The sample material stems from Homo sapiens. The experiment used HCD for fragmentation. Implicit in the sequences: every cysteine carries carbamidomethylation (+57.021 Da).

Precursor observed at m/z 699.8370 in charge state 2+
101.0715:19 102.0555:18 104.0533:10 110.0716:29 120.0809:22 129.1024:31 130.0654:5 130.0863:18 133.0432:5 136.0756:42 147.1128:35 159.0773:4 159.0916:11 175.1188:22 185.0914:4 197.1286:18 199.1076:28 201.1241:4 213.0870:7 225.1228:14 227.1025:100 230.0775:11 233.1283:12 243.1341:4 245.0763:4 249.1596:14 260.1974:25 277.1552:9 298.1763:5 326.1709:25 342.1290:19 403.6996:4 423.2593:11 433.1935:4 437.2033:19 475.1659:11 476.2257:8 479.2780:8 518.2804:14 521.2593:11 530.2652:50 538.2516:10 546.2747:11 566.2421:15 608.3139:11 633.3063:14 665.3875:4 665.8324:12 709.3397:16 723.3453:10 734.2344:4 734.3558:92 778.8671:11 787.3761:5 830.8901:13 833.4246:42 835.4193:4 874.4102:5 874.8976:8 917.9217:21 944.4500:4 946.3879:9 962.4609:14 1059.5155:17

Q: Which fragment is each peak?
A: y1 +K 147.11, y2 +I 260.20, y4 +EE 518.28, y5 +D 633.31, y6 +T 734.36, y7 +V 833.42, y8 +E 962.46, y9 +P 1059.52, y9++ 530.27, b2 +[-17.0265]-QI 225.12, b4 +DP 437.20, b5 +E 566.24, y1-H2O 129.10, y1-NH3 130.09, y8-H2O 944.45, y9-H2O++ 521.26, a2 197.13, a5 538.25, int IDP 326.17, int DPE 342.13, int TDEE 475.17, Q immonium 101.07, E immonium 102.06

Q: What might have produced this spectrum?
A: [-17.0265]-QIDPEVTDEEIK
Confidence: 99%

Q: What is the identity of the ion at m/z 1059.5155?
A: The ion observed at m/z 1059.5155 is y9. It represents the last 9 residues (PEVTDEEIK), charge 1+.

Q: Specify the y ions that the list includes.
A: y1, y2, y4, y5, y6, y7, y8 and y9.

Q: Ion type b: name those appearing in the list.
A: b2, b4 and b5.

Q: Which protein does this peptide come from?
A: DnaJ homolog subfamily C member 8 (DNAJC8, O75937), residues 63 to 74.